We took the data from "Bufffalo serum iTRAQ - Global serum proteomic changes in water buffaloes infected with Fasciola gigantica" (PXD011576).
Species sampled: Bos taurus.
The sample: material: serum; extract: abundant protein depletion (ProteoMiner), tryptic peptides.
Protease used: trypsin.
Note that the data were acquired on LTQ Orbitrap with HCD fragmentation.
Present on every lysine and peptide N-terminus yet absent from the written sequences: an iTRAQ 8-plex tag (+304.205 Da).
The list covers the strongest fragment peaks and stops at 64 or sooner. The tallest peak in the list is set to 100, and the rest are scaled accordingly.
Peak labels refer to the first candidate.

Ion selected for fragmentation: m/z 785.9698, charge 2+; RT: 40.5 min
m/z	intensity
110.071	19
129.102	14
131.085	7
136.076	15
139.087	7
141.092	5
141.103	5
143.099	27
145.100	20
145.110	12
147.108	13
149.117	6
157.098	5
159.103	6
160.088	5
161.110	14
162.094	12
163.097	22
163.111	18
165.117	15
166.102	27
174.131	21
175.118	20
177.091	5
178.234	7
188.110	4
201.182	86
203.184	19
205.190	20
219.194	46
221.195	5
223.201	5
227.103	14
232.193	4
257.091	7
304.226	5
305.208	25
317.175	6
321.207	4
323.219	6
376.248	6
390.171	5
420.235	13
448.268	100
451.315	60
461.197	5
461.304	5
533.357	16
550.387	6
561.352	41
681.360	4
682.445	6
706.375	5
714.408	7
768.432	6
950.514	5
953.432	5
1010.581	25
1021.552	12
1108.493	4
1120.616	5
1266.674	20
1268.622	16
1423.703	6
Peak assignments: 451.315 [y1], 550.387 [y2], 1010.581 [y6], 448.268 [b1], 561.352 [b2], 950.514 [b5], 1021.552 [b6], 1120.616 [b7], 533.357 [a2], 136.076 [imm. Y]
Plausible peptides:
#1 E(+14.02)LPEYAVK: 0.90
Molecular formula: C59[13C]14H119N15[15N]2O20
Theoretical neutral mass: 1569.9228 Da
Error: +1.4 ppm
Backbone bonds with an ion: 5 of 7
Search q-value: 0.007
Residues whose order the peaks leave open: P3-Y5